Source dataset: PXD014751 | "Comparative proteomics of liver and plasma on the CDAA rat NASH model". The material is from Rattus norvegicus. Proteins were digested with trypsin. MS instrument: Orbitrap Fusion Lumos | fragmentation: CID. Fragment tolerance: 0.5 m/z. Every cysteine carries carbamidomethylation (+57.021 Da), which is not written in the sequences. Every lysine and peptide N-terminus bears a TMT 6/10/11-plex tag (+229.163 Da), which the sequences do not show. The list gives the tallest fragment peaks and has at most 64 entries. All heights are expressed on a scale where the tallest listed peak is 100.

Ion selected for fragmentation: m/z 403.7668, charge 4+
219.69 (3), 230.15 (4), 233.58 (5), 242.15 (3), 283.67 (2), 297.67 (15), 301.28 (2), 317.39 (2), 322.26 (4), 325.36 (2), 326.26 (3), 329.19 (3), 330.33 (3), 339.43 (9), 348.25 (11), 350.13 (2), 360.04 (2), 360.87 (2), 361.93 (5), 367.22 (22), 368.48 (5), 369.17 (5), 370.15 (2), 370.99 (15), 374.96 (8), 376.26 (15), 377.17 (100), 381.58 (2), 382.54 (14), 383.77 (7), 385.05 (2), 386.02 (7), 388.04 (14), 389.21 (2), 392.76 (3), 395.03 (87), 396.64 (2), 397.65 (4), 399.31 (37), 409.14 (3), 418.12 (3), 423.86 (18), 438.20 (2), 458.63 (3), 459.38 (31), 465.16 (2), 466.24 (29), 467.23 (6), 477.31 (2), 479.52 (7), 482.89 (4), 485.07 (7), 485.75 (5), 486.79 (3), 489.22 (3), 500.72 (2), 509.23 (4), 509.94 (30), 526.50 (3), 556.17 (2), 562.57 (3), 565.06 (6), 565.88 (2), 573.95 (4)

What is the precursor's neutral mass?
By the relation M = (m/z − 1.00728) × 4, M is 1611.038 Da.

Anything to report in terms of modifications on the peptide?
Nope.

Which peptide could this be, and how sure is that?
VHQTAIKK (prob. 0.99)

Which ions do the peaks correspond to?
399.31 (precursor-H2O(4+)) | 459.38 (y4(2+)) | 509.94 (y5(2+)) | 466.24 (b2) | 367.22 (y2(2+)) | 423.86 (y3(2+)) | 376.26 (y1) | 297.67 (b3(2+)) | 348.25 (b4(2+)) | 339.43 (b4-H2O(2+)) | 467.23 (b2+i) | 329.19 (b1)

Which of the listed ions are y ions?
y1, y2, y3, y4 and y5.

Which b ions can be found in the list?
b1, b2, b3 and b4.

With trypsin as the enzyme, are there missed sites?
Yes: after K7 (1 in all).

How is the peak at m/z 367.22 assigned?
The peak at m/z 367.22 is the ion y2(2+), which here means the last 2 residues (KK), charge 2+.